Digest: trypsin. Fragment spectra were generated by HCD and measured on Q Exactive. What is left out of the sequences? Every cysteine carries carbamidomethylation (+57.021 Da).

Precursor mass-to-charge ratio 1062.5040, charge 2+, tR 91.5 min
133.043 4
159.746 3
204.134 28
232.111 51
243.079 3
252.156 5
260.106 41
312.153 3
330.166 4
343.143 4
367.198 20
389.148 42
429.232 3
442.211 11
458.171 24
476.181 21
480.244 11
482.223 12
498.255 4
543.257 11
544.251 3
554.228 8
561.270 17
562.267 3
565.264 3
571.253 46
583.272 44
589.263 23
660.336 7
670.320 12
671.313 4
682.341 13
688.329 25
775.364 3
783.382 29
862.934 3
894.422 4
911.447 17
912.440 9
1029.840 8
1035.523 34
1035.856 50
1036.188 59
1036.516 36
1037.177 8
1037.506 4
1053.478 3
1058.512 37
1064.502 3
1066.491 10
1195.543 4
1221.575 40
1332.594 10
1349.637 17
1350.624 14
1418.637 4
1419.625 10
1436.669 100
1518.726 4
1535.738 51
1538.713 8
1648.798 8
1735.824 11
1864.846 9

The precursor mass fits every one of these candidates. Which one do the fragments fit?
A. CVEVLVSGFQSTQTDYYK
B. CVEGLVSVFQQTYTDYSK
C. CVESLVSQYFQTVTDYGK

CVESLVSQYFQTVTDYGK (C).

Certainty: 99%
Fragment assignments:
mz,ion
133.043,a1
204.134,y2
232.111,a2
260.106,b2
312.153,ESL-H2O internal
330.166,ESL internal
367.198,y3
389.148,b3
429.232,VESL internal
458.171,b4-H2O
476.181,b4
482.223,y4
561.270,a5
565.264,y5-H2O
571.253,b5-H2O
583.272,y5
589.263,b5
660.336,a6
670.320,b6-H2O
682.341,y6
688.329,b6
775.364,b7
783.382,y7
894.422,y8-NH3
911.447,y8
1058.512,y9
1066.491,b9
1195.543,b10-H2O
1221.575,y10
1332.594,y11-NH3
1349.637,y11
1419.625,y12-NH3
1436.669,y12
1518.726,y13-NH3
1535.738,y13